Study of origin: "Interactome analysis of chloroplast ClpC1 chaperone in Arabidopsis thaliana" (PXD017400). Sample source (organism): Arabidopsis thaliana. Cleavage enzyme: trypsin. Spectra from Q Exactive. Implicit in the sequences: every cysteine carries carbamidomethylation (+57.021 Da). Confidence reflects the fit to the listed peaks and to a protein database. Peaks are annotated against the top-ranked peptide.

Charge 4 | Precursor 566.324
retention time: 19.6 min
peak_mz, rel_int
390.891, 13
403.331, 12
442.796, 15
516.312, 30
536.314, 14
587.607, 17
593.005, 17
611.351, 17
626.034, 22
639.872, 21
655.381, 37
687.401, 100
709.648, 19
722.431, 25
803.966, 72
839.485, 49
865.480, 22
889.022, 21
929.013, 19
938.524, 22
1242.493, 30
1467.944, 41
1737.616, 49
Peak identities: 516.312 -> y5, 442.796 -> y8^2 +RLV, 722.431 -> y13^2, 803.966 -> y14^2 +Y, 536.314 -> y14^3, 839.485 -> y15^2 +A, 889.022 -> y16^2 +V, 593.005 -> y16^3, 626.034 -> y17^3 +V, 687.401 -> y19^3 +PS, 865.480 -> b16-NH3^2
Suggested sequence: TTPSVVAYTKSKDRLVGQIAK (0.90)
Mods: none | Formula: C100H172N28O31 | Calculated monoisotopic mass: 2261.2743 Da | Intensity explained: 56% | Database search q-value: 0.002 | Measured neutral mass: 2261.267 Da